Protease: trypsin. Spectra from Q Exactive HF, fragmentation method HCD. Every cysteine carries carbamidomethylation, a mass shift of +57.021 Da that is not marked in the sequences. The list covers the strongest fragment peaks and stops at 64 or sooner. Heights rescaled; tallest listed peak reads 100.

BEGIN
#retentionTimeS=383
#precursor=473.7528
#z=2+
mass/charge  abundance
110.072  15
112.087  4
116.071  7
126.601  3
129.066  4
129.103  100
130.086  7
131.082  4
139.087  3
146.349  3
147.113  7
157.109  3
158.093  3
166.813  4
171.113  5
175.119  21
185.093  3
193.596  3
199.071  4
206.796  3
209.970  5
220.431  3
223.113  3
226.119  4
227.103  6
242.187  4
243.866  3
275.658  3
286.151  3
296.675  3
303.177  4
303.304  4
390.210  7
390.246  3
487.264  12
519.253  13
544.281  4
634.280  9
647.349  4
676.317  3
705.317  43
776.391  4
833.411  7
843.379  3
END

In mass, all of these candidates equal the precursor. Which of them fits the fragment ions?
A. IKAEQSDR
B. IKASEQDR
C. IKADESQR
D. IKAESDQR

Selected: C, IKADESQR. A count of matched b and y ions gives 5 for A, 5 for B, 8 for C and 6 for D.

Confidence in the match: 0.99
Peak annotations:
| m/z | ion |
|---|---|
| 705.317 | y6 |
| 175.119 | y1 |
| 519.253 | y4 |
| 634.280 | y5 |
| 390.210 | y3 |
| 833.411 | y7 |
| 303.177 | y2 |
| 242.187 | b2 |
| 112.087 | imm(R-NH3) |
| 157.109 | y1-H2O |
| 158.093 | y1-NH3 |
| 286.151 | y2-NH3 |